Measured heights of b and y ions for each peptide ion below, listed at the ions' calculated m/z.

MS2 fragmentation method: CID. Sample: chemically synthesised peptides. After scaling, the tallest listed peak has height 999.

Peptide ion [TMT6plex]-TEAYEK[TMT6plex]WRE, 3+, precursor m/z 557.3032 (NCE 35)
304.162,21 <y2>
331.218,53 <b1>
424.253,436 <y4²⁺>
460.260,340 <b2>
488.774,74 <y5²⁺>
490.241,128 <y3>
531.298,340 <b3>
570.306,53 <y6²⁺>
590.834,999 <b6²⁺>
605.825,351 <y7²⁺>
670.346,330 <y8²⁺>
683.874,383 <b7²⁺>
694.361,223 <b4>
761.925,53 <b8²⁺>
823.404,213 <b5>
847.499,21 <y4>
976.541,11 <y5>

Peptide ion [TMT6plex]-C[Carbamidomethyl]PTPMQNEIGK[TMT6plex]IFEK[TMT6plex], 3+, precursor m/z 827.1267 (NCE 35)
376.276,222 <y1>
390.201,222 <b1>
487.254,44 <b2>
505.318,133 <y2>
561.868,44 <y5²⁺>
588.301,133 <b3>
590.379,133 <y6²⁺>
646.921,222 <y7²⁺>
652.387,200 <y3>
685.354,22 <b4>
711.442,44 <y8²⁺>
765.471,155 <y4>
768.464,89 <y9²⁺>
816.395,22 <b5>
857.955,222 <b11²⁺>
914.497,155 <b12²⁺>
944.453,44 <b6>
946.539,466 <y12²⁺>
988.031,89 <b13²⁺>
997.063,22 <y13²⁺>
1045.590,999 <y14²⁺>
1052.552,200 <b14²⁺>
1058.496,22 <b7>
1122.729,22 <y5>
1179.750,111 <y6>
1187.539,67 <b8>
1292.834,44 <y7>
1300.623,22 <b9>

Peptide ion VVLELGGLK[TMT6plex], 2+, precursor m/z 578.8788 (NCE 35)
199.144,30 <b2>
312.228,50 <b3>
358.747,30 <y5²⁺>
376.276,999 <y1>
423.268,60 <y6²⁺>
441.271,200 <b4>
479.810,360 <y7²⁺>
489.360,200 <y2>
529.345,40 <y8²⁺>
546.381,410 <y3>
554.355,390 <b5>
603.403,879 <y4>
611.376,170 <b6>
668.398,130 <b7>
716.487,320 <y5>
781.482,380 <b8>
845.529,110 <y6>
958.613,50 <y7>

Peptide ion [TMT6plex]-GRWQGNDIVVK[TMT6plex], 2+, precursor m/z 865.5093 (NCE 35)
376.276,327 <y1>
401.765,36 <y5²⁺>
407.730,54 <b5²⁺>
443.293,36 <b2>
458.787,73 <y6²⁺>
475.344,218 <y2>
522.265,127 <b7²⁺>
574.413,127 <y3>
578.807,54 <b8²⁺>
628.341,109 <b9²⁺>
629.372,54 <b3>
677.875,91 <b10²⁺>
687.497,854 <y4>
722.417,36 <y10²⁺>
757.431,54 <b4>
802.524,73 <y5>
916.567,18 <y6>
928.495,73 <b6>
973.588,36 <y7>
1043.522,999 <b7>
1101.646,36 <y8>
1156.606,73 <b8>
1255.674,164 <b9>
1287.726,91 <y9>
1354.743,200 <b10>

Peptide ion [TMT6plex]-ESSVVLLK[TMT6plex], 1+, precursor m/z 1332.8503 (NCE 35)
376.276,70 <y1>
446.245,30 <b2>
489.360,150 <y2>
533.277,160 <b3>
602.444,260 <y3>
632.345,440 <b4>
701.512,210 <y4>
731.414,809 <b5>
800.581,70 <y5>
844.498,999 <b6>
887.613,90 <y6>
957.582,719 <b7>
974.645,310 <y7>

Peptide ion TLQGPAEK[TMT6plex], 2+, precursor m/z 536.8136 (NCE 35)
215.139,70 <b2>
337.208,110 <y4²⁺>
343.198,100 <b3>
365.718,30 <y5²⁺>
376.276,360 <y1>
400.219,150 <b4>
429.748,999 <y6²⁺>
486.290,50 <y7²⁺>
497.272,20 <b5>
505.318,260 <y2>
568.309,30 <b6>
576.355,30 <y3>
673.408,440 <y4>
697.352,90 <b7>
730.430,729 <y5>
858.488,70 <y6>

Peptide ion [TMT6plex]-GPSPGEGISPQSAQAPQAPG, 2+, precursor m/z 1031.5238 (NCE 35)
469.241,450 <y5>
471.276,50 <b3>
540.278,150 <y6>
754.393,50 <b6>
826.405,100 <y9>
924.499,450 <b8>
1011.531,250 <b9>
1051.517,100 <y11>
1138.549,200 <y12>
1236.642,100 <b11>
1394.711,150 <b13>
1522.770,300 <b14>
1593.807,999 <b15>
1889.955,50 <b18>

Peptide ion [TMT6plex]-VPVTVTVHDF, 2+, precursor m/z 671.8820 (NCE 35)
281.113,20 <y2>
329.239,150 <b1>
359.182,20 <y6²⁺>
418.172,340 <y3>
507.766,20 <y9²⁺>
517.241,110 <y4>
525.360,70 <b3>
531.829,370 <b8²⁺>
589.343,999 <b9²⁺>
618.288,140 <y5>
626.407,180 <b4>
717.357,20 <y6>
725.476,280 <b5>
818.404,20 <y7>
826.524,210 <b6>
925.592,599 <b7>
1014.525,180 <y9>
1062.651,10 <b8>